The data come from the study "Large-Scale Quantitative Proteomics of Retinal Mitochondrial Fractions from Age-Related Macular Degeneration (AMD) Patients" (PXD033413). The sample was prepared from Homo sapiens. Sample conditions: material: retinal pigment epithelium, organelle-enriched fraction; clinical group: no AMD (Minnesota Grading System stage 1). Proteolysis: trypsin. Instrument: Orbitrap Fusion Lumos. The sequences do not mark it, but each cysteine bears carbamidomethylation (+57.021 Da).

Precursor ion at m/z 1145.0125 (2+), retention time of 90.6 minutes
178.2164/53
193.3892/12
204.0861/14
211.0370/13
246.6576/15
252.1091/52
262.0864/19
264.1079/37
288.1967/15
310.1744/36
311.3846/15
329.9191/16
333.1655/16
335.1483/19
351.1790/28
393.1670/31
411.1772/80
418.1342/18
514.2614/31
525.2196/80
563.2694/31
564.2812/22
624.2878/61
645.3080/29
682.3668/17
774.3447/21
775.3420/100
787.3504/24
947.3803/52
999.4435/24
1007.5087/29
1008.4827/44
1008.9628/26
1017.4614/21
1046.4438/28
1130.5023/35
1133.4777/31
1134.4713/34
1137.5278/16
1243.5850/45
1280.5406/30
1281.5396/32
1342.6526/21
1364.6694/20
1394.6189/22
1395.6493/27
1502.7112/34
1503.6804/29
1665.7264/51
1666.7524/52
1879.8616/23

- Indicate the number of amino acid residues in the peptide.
  18 amino acid residues.

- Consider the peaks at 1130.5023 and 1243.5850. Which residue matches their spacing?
  The residue mass of leucine or isoleucine (L/I) is 113.0841, which matches the gap of 113.0827.

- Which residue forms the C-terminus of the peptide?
  K, that is, lysine.

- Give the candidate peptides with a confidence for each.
  SWHNVYCVINNQEMGFYK
Match confidence: 99%

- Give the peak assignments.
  [(310.1744, "y2"), (351.1790, "HNV internal"), (393.1670, "b3-18"), (411.1772, "b3"), (514.2614, "y4"), (525.2196, "b4"), (624.2878, "b5"), (645.3080, "y5"), (774.3447, "y6"), (787.3504, "b6"), (947.3803, "b7"), (999.4435, "y8-17"), (1046.4438, "b8"), (1130.5023, "y9"), (1243.5850, "y10"), (1342.6526, "y11"), (1665.7264, "y13")]

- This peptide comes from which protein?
  Spectrin beta chain, non-erythrocytic 1 (SPTBN1, Q01082), residues 2221 to 2238.

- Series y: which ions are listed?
  y2, y4, y5, y6, y9, y10, y11 and y13.

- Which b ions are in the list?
  b3, b4, b5, b6, b7 and b8.